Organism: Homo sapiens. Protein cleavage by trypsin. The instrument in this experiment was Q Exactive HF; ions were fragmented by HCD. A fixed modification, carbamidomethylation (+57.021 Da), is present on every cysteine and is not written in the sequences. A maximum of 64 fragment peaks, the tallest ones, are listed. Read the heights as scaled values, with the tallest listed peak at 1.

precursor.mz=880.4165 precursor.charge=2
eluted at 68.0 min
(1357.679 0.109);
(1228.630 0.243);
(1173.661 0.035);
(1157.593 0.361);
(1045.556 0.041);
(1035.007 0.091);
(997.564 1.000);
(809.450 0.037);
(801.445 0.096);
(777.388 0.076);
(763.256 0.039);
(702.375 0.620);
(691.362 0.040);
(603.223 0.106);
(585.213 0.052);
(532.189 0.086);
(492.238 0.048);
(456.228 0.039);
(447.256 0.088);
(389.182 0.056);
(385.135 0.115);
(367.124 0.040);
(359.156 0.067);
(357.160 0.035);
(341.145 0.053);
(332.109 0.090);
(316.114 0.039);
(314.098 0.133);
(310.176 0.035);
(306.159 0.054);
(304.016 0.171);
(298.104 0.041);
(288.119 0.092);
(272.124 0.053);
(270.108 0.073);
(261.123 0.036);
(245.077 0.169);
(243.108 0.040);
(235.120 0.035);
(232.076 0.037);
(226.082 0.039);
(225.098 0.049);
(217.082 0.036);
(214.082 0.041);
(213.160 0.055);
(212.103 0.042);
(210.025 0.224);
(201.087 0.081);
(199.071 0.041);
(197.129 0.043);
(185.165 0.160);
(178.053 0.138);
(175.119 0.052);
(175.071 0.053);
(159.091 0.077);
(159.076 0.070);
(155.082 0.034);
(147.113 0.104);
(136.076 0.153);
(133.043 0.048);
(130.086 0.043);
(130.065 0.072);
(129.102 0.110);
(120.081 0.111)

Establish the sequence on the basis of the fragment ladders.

From precursor m/z 880.4165 and charge 2+, the neutral mass comes to 1758.818 Da.

y series, read from the C-terminus, starting from water plus a proton (19.018):
y1 175.119: +156.101 = R
y2 306.159: +131.040 = M
y3 492.238: +186.079 = W
y5 702.375: +210.137 = perhaps L/I + P (order unknown)
y6 801.445: +99.070 = V
y8 997.564: +196.119 = perhaps P + V (order unknown)
y9 1157.593: +160.029 = C(+57.02)
y10 1228.630: +71.037 = A
y11 1357.679: +129.049 = E
MH+ exceeds the last y ion by 402.15, corresponding to a gap, not read here

For the b series, read from the N-terminus and start from a proton (1.007):
b2 245.077: +244.070 = perhaps D + E, or M(+15.99) + P (order unknown)
b3 332.109: +87.032 = S
b5 532.189: +200.080 = perhaps A + E (order unknown)
b6 603.223: +71.034 = A
b7 763.256: +160.033 = C(+57.02)

From b 332.109, y 1357.679 and the neutral mass: 71.05 = A

Combined: {244.070}SAEAC{196.119}V{210.137}WMR. These steps give only the mass of each gap.

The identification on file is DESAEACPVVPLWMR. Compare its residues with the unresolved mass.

244.070 = DE (calculated 244.070)
196.119 = PV (calculated 196.121)
210.137 = PL (calculated 210.137)
Calculated mass 1758.807 Da; observed 1758.818 Da.

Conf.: 0.99
Peak identities: imm C(cam) at 133.043, int. SA at 159.076, imm W at 159.091, y1 at 175.119, int. PV at 197.129, int. AE at 201.087, a2 at 217.082, int. AC at 232.076, b2 at 245.077, int. ESA-H2O at 270.108, int. AEA at 272.124, int. ESA at 288.119, y2 at 306.159, b3-H2O at 314.098, b3 at 332.109, int. CPV at 357.160, int. SAEA at 359.156, b4-H2O at 385.135, int. CPVV at 456.228, y3 at 492.238, b5 at 532.189, b6-H2O at 585.213, b6 at 603.223, y5 at 702.375, b7 at 763.256, y6 at 801.445, y8 at 997.564, y9 at 1157.593, y10 at 1228.630, y11 at 1357.679